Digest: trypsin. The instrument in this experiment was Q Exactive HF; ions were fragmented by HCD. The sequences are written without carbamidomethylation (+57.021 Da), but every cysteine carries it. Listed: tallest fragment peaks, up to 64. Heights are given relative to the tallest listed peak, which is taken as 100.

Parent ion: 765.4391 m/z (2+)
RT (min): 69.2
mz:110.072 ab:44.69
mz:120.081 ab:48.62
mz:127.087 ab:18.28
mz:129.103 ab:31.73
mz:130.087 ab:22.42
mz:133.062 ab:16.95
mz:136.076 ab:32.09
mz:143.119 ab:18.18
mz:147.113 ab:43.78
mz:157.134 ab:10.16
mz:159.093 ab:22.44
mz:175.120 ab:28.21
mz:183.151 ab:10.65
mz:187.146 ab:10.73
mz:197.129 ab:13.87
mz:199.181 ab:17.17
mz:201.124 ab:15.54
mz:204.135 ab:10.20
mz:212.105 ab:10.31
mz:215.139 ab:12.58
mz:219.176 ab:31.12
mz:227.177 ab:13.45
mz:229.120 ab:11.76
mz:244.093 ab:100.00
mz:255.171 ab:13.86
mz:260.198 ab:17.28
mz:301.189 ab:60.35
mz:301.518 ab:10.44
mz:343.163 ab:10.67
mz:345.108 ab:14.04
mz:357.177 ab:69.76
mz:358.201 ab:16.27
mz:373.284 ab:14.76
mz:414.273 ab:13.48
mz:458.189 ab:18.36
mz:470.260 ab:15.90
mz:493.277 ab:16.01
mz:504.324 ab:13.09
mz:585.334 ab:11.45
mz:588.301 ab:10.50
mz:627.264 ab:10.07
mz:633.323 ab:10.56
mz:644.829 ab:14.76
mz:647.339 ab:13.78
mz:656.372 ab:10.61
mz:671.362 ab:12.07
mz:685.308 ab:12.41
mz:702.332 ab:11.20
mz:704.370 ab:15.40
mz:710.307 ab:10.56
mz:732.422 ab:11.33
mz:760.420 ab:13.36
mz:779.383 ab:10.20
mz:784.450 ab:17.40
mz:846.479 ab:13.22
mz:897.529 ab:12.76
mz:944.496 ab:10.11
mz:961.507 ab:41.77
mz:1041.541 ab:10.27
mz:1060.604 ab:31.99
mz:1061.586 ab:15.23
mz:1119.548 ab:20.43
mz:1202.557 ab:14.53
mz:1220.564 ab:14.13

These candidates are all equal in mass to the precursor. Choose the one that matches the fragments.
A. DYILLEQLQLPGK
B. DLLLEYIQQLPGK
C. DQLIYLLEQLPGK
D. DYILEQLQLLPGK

C, that is, DQLIYLLEQLPGK. Matches among the b and y ions: 4 for A, 5 for B, 12 for C and 4 for D.

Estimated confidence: very high
Ions assigned:
129.10	y1-H2O
130.09	y1-NH3
136.08	imm Y
147.11	y1
204.14	y2
244.09	b2
301.19	y3
357.18	b3
414.27	y4
470.26	b4
633.32	b5
671.36	y6
784.45	y7
897.53	y8
1060.60	y9